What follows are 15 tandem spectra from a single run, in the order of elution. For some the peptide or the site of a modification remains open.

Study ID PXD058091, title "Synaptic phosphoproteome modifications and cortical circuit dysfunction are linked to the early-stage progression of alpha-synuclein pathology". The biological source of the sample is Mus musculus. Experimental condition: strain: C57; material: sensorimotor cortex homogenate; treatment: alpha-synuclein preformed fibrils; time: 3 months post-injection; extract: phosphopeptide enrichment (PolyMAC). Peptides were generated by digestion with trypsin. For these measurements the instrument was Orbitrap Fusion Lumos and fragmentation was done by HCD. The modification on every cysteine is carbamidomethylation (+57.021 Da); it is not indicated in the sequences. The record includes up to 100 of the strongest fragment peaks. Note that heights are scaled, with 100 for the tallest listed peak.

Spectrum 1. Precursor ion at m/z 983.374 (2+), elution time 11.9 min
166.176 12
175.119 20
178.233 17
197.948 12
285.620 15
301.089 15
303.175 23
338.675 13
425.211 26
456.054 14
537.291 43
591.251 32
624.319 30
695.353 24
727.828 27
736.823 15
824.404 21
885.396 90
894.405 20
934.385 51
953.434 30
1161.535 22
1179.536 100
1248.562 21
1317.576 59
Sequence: VS(+79.97)EHSS(+79.97)PEEEASPHQR
Posterior probability: 60%
Alternative assignments: VSEHS(+79.97)S(+79.97)PEEEASPHQR (35%); VS(+79.97)EHS(+79.97)SPEEEASPHQR (5%)
Labelled peaks for the leading candidate: 1179.54 -> y10, 934.39 -> precursor-H3PO4^2, 537.29 -> y4, 953.43 -> y8, 624.32 -> y5, 695.35 -> y6, 303.18 -> y2, 1161.54 -> y10-H2O, 1248.56 -> y11-H3PO4, 824.40 -> y7, 175.12 -> y1, 736.82 -> y13-H3PO4^2

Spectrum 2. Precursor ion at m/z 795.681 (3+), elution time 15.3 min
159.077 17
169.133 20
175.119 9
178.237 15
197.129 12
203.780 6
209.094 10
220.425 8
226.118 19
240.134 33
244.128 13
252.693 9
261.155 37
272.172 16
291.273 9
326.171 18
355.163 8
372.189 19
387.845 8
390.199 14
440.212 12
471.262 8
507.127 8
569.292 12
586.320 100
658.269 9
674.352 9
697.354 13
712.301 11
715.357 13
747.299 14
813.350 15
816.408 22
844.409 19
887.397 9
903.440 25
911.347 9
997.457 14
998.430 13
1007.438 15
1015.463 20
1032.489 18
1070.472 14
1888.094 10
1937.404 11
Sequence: GTVTGERQS(+79.97)GDGQESTEPVENK
Posterior probability: 65%
Alternative assignments: GTVT(+79.97)GERQSGDGQESTEPVENK (25%)
Labelled peaks for the leading candidate: 586.32 -> y5, 261.16 -> y2, 240.13 -> b3-H2O, 903.44 -> y8, 816.41 -> y7, 1015.46 -> y9-NH3, 169.13 -> PV-CO internal, 372.19 -> y3-H2O, 326.17 -> EPV internal, 1032.49 -> y9, 159.08 -> b2, 1070.47 -> b11-H3PO4, 390.20 -> y3, 244.13 -> y2-NH3, 715.36 -> y6, 697.35 -> y6-H2O, 998.43 -> b19^2, 197.13 -> PV internal, 440.21 -> PVEN internal, 569.29 -> y5-NH3, 471.26 -> y4-H2O

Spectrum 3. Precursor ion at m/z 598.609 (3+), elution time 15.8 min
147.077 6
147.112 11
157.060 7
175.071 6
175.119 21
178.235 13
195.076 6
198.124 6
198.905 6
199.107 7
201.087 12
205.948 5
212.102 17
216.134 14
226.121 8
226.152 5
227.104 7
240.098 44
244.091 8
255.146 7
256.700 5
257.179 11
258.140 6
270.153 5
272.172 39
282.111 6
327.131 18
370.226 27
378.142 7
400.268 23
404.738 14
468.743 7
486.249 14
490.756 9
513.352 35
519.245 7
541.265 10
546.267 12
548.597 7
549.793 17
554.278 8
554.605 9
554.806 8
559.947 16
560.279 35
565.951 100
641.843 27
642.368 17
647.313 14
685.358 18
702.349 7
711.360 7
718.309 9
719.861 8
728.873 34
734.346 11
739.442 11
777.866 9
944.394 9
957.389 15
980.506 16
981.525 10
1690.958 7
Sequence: (-17.03)-QQSSSSKGDS(+79.97)PELKPR
Posterior probability: 99%
Alternative assignments: none in contention
Mods: cyclisation to pyroglutamate on the N-terminus and phosphorylation on S10
Calculated mass: 1792.7993 Da
Matched intensity: 65%
Labelled peaks: 565.95 -> precursor-H3PO4^3, 240.10 -> b2, 272.17 -> y2, 513.35 -> y4, 728.87 -> y14-H3PO4^2, 370.23 -> y6^2, 641.84 -> y12-H3PO4^2, 400.27 -> y3, 175.12 -> y1, 685.36 -> y13-H3PO4^2, 327.13 -> b3, 212.10 -> a2, 980.51 -> y9-H3PO4, 957.39 -> b10-H3PO4, 647.31 -> y11^2, 404.74 -> y7-H3PO4^2, 216.13 -> SK internal, 257.18 -> y4^2, 734.35 -> y13^2, 739.44 -> y6, 490.76 -> y9-H3PO4^2, 777.87 -> y14^2, 554.81 -> y10-H3PO4^2, 157.06 -> SS-H2O internal, 255.15 -> y2-NH3, 227.10 -> PE internal, 199.11 -> PE-CO internal, 147.08 -> SS-CO internal, 198.12 -> SK-H2O internal, 175.07 -> SS internal

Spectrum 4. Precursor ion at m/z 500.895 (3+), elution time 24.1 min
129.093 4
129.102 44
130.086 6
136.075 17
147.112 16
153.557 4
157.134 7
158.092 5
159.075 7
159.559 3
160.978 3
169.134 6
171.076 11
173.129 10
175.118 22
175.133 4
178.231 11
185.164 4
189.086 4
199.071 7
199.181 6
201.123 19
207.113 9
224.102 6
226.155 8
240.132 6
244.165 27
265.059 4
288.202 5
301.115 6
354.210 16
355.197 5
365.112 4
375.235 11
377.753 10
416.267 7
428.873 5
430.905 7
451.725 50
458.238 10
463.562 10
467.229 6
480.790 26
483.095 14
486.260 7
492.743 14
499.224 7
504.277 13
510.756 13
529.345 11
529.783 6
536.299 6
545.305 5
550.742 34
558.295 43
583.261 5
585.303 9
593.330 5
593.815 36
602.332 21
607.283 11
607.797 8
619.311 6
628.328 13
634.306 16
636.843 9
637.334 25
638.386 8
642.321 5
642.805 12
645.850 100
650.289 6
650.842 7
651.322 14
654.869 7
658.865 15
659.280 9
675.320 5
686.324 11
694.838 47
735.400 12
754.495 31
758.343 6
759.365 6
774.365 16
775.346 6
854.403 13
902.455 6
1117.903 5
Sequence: ESALSRAS(+79.97)DESLR
Posterior probability: 90%
Alternative assignments: ESALS(+79.97)RASDESLR (5%)
Mods: phosphorylation on S8
Calculated mass: 1499.6617 Da
Matched intensity: 24%
Labelled peaks for the leading candidate: 558.30 -> y10-H3PO4^2, 593.82 -> y11-H3PO4^2, 550.74 -> y9^2, 637.33 -> y12-H3PO4^2, 175.12 -> y1, 504.28 -> y4, 642.81 -> y11^2, 375.24 -> y3, 607.28 -> y10^2, 686.32 -> y12^2, 458.24 -> y8-H3PO4^2, 199.07 -> b2-H2O, 486.26 -> y4-H2O, 619.31 -> y5, 759.37 -> y7-H3PO4, 158.09 -> y1-NH3, 428.87 -> y11^3, 288.20 -> y2, 189.09 -> a2

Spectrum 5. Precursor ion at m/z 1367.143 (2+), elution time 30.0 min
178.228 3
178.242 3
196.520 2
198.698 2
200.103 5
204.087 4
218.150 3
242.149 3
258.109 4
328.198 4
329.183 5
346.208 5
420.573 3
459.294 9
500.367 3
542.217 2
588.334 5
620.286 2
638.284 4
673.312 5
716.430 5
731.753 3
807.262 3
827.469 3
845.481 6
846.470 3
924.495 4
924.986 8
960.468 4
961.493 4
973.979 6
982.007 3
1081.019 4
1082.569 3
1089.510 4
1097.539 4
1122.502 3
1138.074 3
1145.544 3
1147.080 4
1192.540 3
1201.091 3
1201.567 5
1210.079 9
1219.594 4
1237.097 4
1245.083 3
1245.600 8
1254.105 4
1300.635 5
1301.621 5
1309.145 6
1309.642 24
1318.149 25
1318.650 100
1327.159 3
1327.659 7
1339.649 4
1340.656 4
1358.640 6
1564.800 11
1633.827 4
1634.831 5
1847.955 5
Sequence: GSAQESLDTIS(+79.97)PKNQHDEKELQAK
Posterior probability: 75%
Alternative assignments: GSAQESLDT(+79.97)ISPKNQHDEKELQAK (20%)
Labelled peaks for the leading candidate: 1318.15 -> precursor-H3PO4^2, 1564.80 -> y13, 459.29 -> y4, 845.48 -> y7, 1358.64 -> precursor-NH3^2, 588.33 -> y5, 716.43 -> y6, 329.18 -> y3-NH3, 1847.96 -> y16-H3PO4, 1634.83 -> y14-H3PO4+i, 673.31 -> b7, 346.21 -> y3, 1340.66 -> y11+i, 1633.83 -> y14-H3PO4, 328.20 -> y3-H2O, 1339.65 -> y11, 1097.54 -> y9, 924.50 -> y16-H3PO4^2, 827.47 -> y7-H2O, 982.01 -> y17-H3PO4^2, 1245.08 -> b23-H3PO4^2, 218.15 -> y2, 1145.54 -> b21-H3PO4^2, 542.22 -> b6-H2O

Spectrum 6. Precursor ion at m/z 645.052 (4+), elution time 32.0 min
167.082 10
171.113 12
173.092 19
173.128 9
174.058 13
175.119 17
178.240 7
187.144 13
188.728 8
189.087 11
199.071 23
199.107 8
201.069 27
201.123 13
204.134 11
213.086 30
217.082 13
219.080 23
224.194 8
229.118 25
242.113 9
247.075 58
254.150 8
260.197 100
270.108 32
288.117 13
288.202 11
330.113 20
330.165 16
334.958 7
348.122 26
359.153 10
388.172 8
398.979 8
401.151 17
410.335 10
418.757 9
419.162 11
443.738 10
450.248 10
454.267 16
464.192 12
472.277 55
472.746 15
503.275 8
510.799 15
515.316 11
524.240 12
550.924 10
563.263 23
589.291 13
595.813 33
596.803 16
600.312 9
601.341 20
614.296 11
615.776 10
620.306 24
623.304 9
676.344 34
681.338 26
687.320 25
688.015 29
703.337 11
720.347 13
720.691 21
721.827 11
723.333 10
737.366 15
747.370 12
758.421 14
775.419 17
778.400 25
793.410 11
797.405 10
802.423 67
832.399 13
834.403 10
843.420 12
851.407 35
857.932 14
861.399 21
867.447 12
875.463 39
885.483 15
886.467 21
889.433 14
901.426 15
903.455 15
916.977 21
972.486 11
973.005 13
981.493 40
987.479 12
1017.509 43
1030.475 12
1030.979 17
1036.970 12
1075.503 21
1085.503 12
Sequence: MDTAVETQPTCRS(+79.97)PSHKVPDLK
Posterior probability: 70%
Alternative assignments: MDTAVETQPT(+79.97)CRSPSHKVPDLK (10%); MDTAVETQPTCRSPS(+79.97)HKVPDLK (5%)
Labelled peaks for the leading candidate: 260.20 -> y2, 802.42 -> y14-H3PO4^2, 247.08 -> b2, 472.28 -> y4, 981.49 -> y17-H3PO4^2, 851.41 -> y14^2, 270.11 -> DTA-H2O internal, 348.12 -> b3, 687.32 -> y17^3, 219.08 -> a2, 916.98 -> y16-H3PO4^2, 330.11 -> b3-H2O, 1030.98 -> y17^2+i, 401.15 -> b4-H2O, 330.17 -> VET internal, 454.27 -> y4-H2O, 510.80 -> y9^2, 720.35 -> y18^3, 288.12 -> DTA internal, 1030.48 -> y17^2, 419.16 -> b4, 450.25 -> PSHK internal, 359.15 -> ETQ internal, 418.76 -> y7^2

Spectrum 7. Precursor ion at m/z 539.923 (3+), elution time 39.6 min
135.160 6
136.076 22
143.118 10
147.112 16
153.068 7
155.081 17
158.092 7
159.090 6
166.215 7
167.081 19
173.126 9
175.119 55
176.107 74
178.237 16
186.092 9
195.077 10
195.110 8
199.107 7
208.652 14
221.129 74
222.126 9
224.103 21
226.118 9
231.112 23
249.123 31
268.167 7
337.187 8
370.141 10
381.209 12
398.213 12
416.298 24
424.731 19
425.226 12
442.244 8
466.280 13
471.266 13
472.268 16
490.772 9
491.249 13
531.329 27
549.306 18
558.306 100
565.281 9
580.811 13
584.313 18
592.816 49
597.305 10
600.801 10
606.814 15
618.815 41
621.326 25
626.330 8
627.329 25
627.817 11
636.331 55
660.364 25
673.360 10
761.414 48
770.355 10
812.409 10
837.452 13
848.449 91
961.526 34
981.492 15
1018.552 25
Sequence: FTSS(+79.97)PGLSTEDLKR
Posterior probability: 98%
Alternative assignments: none in contention
Mods: phosphorylation on S4
Calculated mass: 1616.7447 Da
Matched intensity: 56%
Labelled peaks: 558.31 -> y10^2, 848.45 -> y7, 221.13 -> a2, 175.12 -> y1, 636.33 -> y12-H3PO4^2, 592.82 -> y11-H3PO4^2, 761.41 -> y6, 961.53 -> y8, 249.12 -> b2, 531.33 -> y4, 1018.55 -> y9, 660.36 -> y5, 416.30 -> y3, 231.11 -> b2-H2O, 424.73 -> y7^2, 549.31 -> y10-H2O^2, 155.08 -> PG internal, 472.27 -> y8-H2O^2, 208.65 -> y3^2, 381.21 -> y6^2, 268.17 -> PGL internal, 158.09 -> y1-NH3

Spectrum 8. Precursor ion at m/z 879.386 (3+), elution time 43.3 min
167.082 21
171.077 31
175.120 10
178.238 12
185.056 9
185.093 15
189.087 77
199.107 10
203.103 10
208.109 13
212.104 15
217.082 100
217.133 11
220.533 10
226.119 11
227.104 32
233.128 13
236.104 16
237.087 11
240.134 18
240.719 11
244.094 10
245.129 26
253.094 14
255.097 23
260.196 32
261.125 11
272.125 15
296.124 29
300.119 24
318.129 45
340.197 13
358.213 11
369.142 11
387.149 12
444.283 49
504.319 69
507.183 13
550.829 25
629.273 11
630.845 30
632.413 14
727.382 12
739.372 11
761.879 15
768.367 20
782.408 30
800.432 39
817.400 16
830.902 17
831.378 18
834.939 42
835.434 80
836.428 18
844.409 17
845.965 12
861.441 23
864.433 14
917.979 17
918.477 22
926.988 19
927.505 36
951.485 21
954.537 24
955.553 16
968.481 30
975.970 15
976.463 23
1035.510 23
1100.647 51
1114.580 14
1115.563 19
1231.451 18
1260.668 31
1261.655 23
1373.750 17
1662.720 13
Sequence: SETSS(+79.97)NPSS(+79.97)PEICPNKEKPFIK
Posterior probability: 55%
Alternative assignments: SETS(+79.97)SNPSS(+79.97)PEICPNKEKPFIK (35%); SET(+79.97)SSNPSS(+79.97)PEICPNKEKPFIK (5%)
Labelled peaks for the leading candidate: 217.08 -> b2, 835.43 -> y14-H3PO4^2+i, 189.09 -> a2, 504.32 -> y4, 1100.65 -> y9, 318.13 -> b3, 834.94 -> y14-H3PO4^2, 800.43 -> y13^2, 260.20 -> y2, 1260.67 -> y10, 630.85 -> y10^2, 550.83 -> y9^2, 300.12 -> b3-H2O, 976.46 -> y16^2+i, 926.99 -> y16-H3PO4^2, 1373.75 -> y11, 975.97 -> y16^2, 632.41 -> y5, 340.20 -> PNK internal, 507.18 -> S(+79.97)PEI internal, 387.15 -> b4-H2O, 358.21 -> PFI internal

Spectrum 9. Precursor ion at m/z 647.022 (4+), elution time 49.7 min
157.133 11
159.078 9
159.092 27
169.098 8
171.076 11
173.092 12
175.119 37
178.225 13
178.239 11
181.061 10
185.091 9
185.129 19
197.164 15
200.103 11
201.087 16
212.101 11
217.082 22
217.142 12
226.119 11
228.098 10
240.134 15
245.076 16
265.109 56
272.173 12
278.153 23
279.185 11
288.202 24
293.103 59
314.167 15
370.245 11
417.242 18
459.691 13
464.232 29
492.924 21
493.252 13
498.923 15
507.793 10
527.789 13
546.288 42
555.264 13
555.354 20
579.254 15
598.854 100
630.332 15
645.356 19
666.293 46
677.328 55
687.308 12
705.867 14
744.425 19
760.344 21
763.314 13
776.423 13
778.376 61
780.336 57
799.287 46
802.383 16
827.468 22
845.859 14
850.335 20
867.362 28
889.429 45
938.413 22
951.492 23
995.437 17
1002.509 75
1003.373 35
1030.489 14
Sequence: KIAELEEERS(+79.97)QGS(+79.97)TSNSDWMK
Posterior probability: 80%
Alternative assignments: none in contention
Labelled peaks: 780.34 -> y6, 666.29 -> y5, 464.23 -> y3, 867.36 -> y7, 159.09 -> W immonium, 278.15 -> y2, 760.34 -> b13-H3PO4^2, 850.34 -> y7-NH3, 555.35 -> b5, 579.25 -> y4, 763.31 -> y6-NH3

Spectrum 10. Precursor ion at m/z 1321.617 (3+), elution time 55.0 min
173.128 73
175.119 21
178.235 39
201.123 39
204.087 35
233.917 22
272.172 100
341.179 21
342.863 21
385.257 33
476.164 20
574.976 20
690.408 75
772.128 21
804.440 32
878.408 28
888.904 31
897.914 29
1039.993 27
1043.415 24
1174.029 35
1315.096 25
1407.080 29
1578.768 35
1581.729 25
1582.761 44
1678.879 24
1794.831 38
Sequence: TVVGPSVAPGNTAPSPSS(+79.97)PTSPTPDGTASSEMNNPHAIPR
Posterior probability: 15%
Alternative assignments: TVVGPSVAPGNTAPS(+79.97)PSSPTSPTPDGTASSEMNNPHAIPR (15%); TVVGPSVAPGNTAPSPSSPTS(+79.97)PTPDGTASSEMNNPHAIPR (10%)
Labelled peaks for the leading candidate: 272.17 -> y2, 690.41 -> y6, 173.13 -> a2, 201.12 -> b2, 1794.83 -> y36-H2O^2, 385.26 -> y3, 804.44 -> y7, 888.90 -> y17-NH3^2, 1039.99 -> y20^2, 1581.73 -> y15, 175.12 -> y1, 341.18 -> VGPS internal

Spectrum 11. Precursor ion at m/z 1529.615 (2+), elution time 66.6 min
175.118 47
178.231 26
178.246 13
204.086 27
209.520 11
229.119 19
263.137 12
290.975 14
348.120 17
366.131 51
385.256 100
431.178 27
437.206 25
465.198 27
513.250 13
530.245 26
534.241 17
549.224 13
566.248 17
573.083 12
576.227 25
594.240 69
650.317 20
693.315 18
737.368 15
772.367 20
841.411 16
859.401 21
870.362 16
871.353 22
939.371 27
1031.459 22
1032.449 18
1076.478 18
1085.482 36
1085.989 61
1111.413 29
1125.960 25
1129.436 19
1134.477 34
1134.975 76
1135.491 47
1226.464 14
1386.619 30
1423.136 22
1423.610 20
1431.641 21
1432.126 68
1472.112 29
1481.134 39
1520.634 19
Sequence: YSDVEVPASVTGHS(+79.97)FASDGDSGTCS(+79.97)PLR
Posterior probability: 50%
Alternative assignments: YSDVEVPASVTGHSFAS(+79.97)DGDSGTCS(+79.97)PLR (25%)
Labelled peaks for the leading candidate: 385.26 -> y3, 1134.98 -> y22-H3PO4^2+i, 594.24 -> b5, 366.13 -> b3, 175.12 -> y1, 1134.48 -> y22-H3PO4^2, 1111.41 -> y10-H2O, 465.20 -> b4, 939.37 -> y8-H2O, 431.18 -> SDVE internal, 437.21 -> a4, 576.23 -> b5-H2O, 1031.46 -> y10-H3PO4, 859.40 -> y8-H3PO4, 1129.44 -> y10, 229.12 -> VE internal, 693.32 -> b6, 348.12 -> b3-H2O, 534.24 -> y4-H2O, 566.25 -> a5, 870.36 -> y7, 1226.46 -> y11-H2O

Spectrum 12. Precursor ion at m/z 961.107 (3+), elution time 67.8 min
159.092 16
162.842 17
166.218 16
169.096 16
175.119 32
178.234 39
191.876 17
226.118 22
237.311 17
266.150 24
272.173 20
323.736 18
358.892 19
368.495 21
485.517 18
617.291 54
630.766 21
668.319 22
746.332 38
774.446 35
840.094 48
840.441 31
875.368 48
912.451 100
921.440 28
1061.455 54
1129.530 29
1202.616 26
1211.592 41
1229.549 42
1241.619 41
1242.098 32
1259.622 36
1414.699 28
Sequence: (+42.01)-MEPQHVRPVLGAQS(+79.97)PAWEEPESER
Posterior probability: 90%
Alternative assignments: none in contention
Mods: acetylation on the N-terminus and phosphorylation on S14
Calculated mass: 2880.2902 Da
Matched intensity: 27%
Labelled peaks: 1061.46 -> y8, 617.29 -> y5, 875.37 -> y7, 1229.55 -> y10, 746.33 -> y6, 175.12 -> y1, 159.09 -> W immonium

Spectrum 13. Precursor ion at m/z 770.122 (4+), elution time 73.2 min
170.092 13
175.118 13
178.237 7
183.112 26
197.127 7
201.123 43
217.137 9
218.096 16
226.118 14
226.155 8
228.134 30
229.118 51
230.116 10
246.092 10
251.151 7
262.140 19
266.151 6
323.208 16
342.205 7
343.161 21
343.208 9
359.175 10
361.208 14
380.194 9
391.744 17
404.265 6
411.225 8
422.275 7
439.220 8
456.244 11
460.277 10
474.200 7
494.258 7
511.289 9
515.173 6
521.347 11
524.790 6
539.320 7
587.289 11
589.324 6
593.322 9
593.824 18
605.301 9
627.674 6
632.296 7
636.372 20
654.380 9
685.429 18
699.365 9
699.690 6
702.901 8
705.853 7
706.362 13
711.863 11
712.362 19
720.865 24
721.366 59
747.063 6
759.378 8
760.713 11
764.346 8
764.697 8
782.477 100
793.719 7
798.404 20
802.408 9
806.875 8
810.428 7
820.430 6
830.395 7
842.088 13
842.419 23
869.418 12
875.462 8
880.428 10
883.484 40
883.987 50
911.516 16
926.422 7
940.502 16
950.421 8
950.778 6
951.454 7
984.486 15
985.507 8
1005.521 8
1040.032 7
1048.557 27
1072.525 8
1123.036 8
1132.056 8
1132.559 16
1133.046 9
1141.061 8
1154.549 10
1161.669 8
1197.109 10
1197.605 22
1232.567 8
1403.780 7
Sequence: LDLNMLS(+79.97)DSENPQHLELHEPPKVVDK
Posterior probability: 80%
Alternative assignments: LDLNMLSDS(+79.97)ENPQHLELHEPPKVVDK (20%)
Labelled peaks for the leading candidate: 782.48 -> y7, 229.12 -> b2, 883.99 -> y15^2+i, 201.12 -> a2, 883.48 -> y15^2, 1048.56 -> y18^2, 1197.61 -> y21-H3PO4^2+i, 343.16 -> DLN internal, 636.37 -> PPKVVD internal, 262.14 -> y2, 685.43 -> y6, 391.74 -> y7^2, 323.21 -> PPK internal, 911.52 -> y8, 940.50 -> y16^2, 361.21 -> y3, 587.29 -> b5, 456.24 -> b4, 521.35 -> PPKVV internal, 1197.11 -> y21-H3PO4^2, 359.18 -> LNM internal, 460.28 -> y4, 380.19 -> HLE internal, 605.30 -> PQHLE internal, 699.37 -> y18^3, 439.22 -> b4-NH3, 1161.67 -> y10, 1040.03 -> y18-NH3^2, 342.21 -> b3, 422.28 -> PPKV internal, 474.20 -> DLNM internal, 1403.78 -> y12, 539.32 -> PKVVD internal, 589.32 -> y15^3, 524.79 -> y9^2

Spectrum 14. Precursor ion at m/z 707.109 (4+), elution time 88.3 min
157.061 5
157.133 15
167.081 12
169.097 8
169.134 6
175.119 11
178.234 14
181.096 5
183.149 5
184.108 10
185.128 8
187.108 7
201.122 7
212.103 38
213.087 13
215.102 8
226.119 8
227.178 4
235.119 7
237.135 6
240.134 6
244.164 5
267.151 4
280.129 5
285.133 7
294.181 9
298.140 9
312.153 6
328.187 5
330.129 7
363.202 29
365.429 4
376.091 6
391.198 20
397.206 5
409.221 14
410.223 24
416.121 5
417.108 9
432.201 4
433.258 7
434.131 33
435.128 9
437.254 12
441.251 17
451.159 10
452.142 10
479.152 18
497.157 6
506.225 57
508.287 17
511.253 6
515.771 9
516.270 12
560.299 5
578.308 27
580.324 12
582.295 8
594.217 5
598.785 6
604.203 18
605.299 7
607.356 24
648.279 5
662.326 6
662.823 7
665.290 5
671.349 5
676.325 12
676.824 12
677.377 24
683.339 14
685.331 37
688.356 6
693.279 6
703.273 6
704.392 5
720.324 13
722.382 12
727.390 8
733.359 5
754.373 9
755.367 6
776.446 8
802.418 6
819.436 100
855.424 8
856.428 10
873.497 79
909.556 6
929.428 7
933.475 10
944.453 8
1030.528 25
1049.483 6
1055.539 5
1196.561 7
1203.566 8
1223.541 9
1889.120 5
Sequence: ALLDVLQRPLS(+79.97)PGNSESLTATANYSK
Posterior probability: 80%
Alternative assignments: ALLDVLQRPLSPGNS(+79.97)ESLTATANYSK (10%)
Labelled peaks for the leading candidate: 157.13 -> a2, 683.34 -> y6, 754.37 -> y7, 185.13 -> b2, 855.42 -> y8, 582.30 -> y5, 909.56 -> b8, 511.25 -> y4, 397.21 -> y3, 1055.54 -> y10

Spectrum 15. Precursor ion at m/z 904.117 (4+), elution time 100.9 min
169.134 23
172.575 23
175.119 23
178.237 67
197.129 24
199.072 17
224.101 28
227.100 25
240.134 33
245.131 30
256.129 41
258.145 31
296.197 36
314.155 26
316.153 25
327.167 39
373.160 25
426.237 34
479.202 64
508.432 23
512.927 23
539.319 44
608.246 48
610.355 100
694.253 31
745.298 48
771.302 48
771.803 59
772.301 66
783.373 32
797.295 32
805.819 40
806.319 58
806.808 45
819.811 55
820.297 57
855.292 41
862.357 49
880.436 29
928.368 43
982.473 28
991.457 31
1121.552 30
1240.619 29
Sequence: SSVSDLVNSLTSEMLMLS(+79.97)PGS(+79.97)EEDEAHEGCSR
Posterior probability: 30%
Alternative assignments: SSVSDLVNS(+79.97)LTSEMLMLSPGS(+79.97)EEDEAHEGCSR (5%); SSVSDLVNSLTS(+79.97)EMLMLSPGS(+79.97)EEDEAHEGCSR (5%)
Labelled peaks for the leading candidate: 772.30 -> y14-H3PO4^2+2i, 479.20 -> y4, 771.80 -> y14-H3PO4^2+i, 820.30 -> y14^2, 608.25 -> y5, 771.30 -> y14-H3PO4^2, 745.30 -> y6, 928.37 -> y8-NH3, 256.13 -> b3-H2O, 694.25 -> y12-H3PO4^2, 373.16 -> y6^2, 316.15 -> SDL internal, 175.12 -> y1